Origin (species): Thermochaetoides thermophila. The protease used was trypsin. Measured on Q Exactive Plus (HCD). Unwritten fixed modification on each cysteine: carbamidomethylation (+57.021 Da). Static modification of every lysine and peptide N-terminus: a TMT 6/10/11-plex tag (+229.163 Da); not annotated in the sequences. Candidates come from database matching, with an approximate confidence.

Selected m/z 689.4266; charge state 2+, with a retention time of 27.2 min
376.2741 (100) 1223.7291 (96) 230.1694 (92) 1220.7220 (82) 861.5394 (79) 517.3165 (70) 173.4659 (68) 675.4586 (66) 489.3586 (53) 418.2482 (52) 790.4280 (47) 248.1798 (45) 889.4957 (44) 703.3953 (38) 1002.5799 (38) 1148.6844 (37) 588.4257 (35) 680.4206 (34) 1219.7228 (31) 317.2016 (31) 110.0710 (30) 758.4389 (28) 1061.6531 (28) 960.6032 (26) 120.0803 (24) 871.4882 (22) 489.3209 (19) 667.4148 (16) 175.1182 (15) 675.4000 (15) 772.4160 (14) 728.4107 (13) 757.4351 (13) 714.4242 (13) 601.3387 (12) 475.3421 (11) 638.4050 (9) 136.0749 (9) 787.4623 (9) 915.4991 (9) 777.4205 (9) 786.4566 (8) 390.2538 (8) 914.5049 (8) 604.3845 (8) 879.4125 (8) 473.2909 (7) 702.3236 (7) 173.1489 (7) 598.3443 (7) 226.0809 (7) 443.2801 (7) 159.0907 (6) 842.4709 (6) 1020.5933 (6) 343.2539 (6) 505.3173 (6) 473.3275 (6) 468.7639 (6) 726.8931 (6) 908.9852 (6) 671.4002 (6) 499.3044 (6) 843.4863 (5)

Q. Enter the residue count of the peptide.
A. Residue count: 8.

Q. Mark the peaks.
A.
159.0907,imm W
230.1694,cleaved tag
317.2016,b1
376.2741,y1
390.2538,a2
418.2482,b2
489.3209,a3
489.3586,y2
499.3044,b3-H2O
517.3165,b3
588.4257,y3
675.4000,a4
675.4586,y4
680.4206,precursor-H2O 2+
703.3953,b4
772.4160,b5-H2O
790.4280,b5
861.5394,y5
871.4882,b6-H2O
889.4957,b6
960.6032,y6
1002.5799,b7
1061.6531,y7

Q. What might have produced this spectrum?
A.
1. STVWSVIK	99%

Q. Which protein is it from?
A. CRAL-TRIO domain-containing protein (CTHT_0016350, G0S286, Chaetomium thermophilum), residues 228 to 235.

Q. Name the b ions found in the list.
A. b1, b2, b3, b4, b5, b6 and b7.

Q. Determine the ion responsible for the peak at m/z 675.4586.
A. m/z: 675.4586 | Ion: y4 | Description: the last 4 residues (SVIK), charge 1+

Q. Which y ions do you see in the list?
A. y1, y2, y3, y4, y5, y6 and y7.